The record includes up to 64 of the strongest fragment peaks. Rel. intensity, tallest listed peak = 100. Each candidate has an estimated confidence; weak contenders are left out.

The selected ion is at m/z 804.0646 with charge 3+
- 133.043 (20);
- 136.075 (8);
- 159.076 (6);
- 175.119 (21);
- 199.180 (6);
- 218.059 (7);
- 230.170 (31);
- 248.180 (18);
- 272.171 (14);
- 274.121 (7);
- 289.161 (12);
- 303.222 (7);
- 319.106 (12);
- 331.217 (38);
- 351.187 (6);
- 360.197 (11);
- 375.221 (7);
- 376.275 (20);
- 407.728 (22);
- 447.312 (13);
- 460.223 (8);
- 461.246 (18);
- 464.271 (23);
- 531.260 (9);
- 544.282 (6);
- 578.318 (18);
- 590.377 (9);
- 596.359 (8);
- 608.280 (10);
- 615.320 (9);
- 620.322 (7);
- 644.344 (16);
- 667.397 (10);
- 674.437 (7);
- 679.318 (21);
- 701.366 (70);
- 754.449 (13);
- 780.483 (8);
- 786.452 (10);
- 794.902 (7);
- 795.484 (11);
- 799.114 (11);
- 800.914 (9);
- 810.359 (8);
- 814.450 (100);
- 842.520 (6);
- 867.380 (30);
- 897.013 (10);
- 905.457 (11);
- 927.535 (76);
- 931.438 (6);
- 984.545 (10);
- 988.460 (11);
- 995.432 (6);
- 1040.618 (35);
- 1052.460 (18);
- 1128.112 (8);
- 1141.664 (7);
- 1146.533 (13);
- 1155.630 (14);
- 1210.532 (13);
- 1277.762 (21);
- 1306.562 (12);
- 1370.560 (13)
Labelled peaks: 175.119 (y1); 289.161 (y2); 360.197 (y3); 461.246 (y4); 608.280 (y5); 679.318 (y6); 810.359 (y7); 867.380 (y8); 995.432 (y9); 1052.460 (y10); 1210.532 (y12); 1370.560 (y13); 460.223 (b2); 531.260 (b3); 644.344 (b4); 701.366 (b5); 814.450 (b6); 927.535 (b7); 1040.618 (b8); 544.282 (y5-CH4SO); 615.320 (y6-CH4SO); 931.438 (y9-CH4SO); 988.460 (y10-CH4SO); 1146.533 (y12-CH4SO); 1306.562 (y13-CH4SO); 786.452 (a6); 159.076 (int(GT)); 218.059 (int(C[+57.0215]G)); 274.121 (int(IC[+57.0215])); 319.106 (int(C[+57.0215]GT)); 133.043 (immonium C(cam)); 230.170 (tag ion)
Putative peptide: [+229.1629]-DDALGILIC[+57.0215]GTGQGMAM[+15.9949]TANR
Confidence: 99%
Explained intensity: 63%
Backbone bonds with an ion: 18 of 20
Protein match: Ribose 5-phosphate isomerase B (rpiB, A0A6P1ZMN2)
Residues: 64-84
Organism: Oceanidesulfovibrio marinus
Measured neutral mass: 2409.172 Da
Residues the ladder does not order: D1-D2, G10-T11

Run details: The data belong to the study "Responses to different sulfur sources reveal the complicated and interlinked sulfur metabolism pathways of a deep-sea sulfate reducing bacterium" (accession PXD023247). Source organism: Oceanidesulfovibrio marinus. Sample details: run type: fraction series; strain: CS1; material: cells. Protease for the digest: trypsin. MS instrument: Q Exactive Plus | fragmentation: HCD.